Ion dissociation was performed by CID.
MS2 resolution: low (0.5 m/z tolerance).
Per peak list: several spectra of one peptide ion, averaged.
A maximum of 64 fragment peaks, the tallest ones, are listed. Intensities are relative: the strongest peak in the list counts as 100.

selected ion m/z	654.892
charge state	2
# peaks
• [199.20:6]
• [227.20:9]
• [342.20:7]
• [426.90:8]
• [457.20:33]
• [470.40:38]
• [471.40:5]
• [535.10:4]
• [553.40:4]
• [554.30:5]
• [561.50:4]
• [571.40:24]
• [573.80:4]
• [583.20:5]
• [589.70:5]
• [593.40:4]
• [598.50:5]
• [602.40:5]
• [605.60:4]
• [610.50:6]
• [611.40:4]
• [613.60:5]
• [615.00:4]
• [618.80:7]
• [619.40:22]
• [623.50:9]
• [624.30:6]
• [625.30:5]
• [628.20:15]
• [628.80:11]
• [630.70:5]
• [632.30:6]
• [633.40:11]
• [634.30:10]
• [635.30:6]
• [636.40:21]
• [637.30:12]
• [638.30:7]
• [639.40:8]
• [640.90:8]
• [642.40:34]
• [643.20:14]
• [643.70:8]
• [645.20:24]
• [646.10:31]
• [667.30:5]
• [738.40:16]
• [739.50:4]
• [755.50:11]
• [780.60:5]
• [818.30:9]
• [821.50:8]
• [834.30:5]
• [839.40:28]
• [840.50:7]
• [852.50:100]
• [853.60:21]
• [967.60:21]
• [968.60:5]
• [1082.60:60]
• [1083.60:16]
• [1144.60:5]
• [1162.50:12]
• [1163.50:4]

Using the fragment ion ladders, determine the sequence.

For precursor m/z 654.892 and charge 2+: neutral mass 1307.769 Da.

y ladder (C-terminus first), start = water + proton (19.018):
y(n) 470.40: +451.38 = a gap, left open
y(n) 571.40: +101.00 = T
y(n) 642.40: +71.00 = A
y(n) 755.50: +113.10 = L/I
y(n) 852.50: +97.00 = P
y(n) 967.60: +115.10 = D
y(n) 1082.60: +115.00 = D
How far from the last y ion to MH+? 226.18 = maybe E + P, or L/I + L/I; order not shown

b ions in order from the N-terminus, measured from a proton (1.007):
b2 227.20: +226.19 = maybe E + P, or L/I + L/I; order not shown
b3 342.20: +115.00 = D
b4 457.20: +115.00 = D
b6 667.30: +210.10 = maybe L/I + P; order not shown
b7 738.40: +71.10 = A
b8 839.40: +101.00 = T
From the end of the b ladder to the whole peptide (MH+, less water): 451.37 = a gap, left open

These singly charged ions give only part of the sequence: [226.19 Da]DDPLAT[451.38 Da]. Mass does not tell L from I, so L stands for either.

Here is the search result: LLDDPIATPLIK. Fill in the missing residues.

LL accounts for the 226.19 gap (calc. 226.168).
PLIK accounts for the 451.38 gap (calc. 451.316).
Total: 1307.770 Da calculated, 1307.769 Da from the precursor.

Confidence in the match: secure
Fragment annotation: 199.20 (a2), 227.20 (b2), 342.20 (b3), 426.90 (y8++), 457.20 (b4), 470.40 (y4), 471.40 (y4 M+1), 553.40 (y5-H2O), 571.40 (y5), 598.50 (y11++), 639.40 (a6), 642.40 (y6), 646.10 (precursor-H2O++), 667.30 (b6), 738.40 (b7), 739.50 (b7 M+1), 755.50 (y7), 821.50 (b8-H2O), 839.40 (b8), 840.50 (b8 M+1), 852.50 (y8), 853.60 (y8 M+1), 967.60 (y9), 968.60 (y9 M+1), 1082.60 (y10), 1083.60 (y10 M+1), 1144.60 (b11-H2O)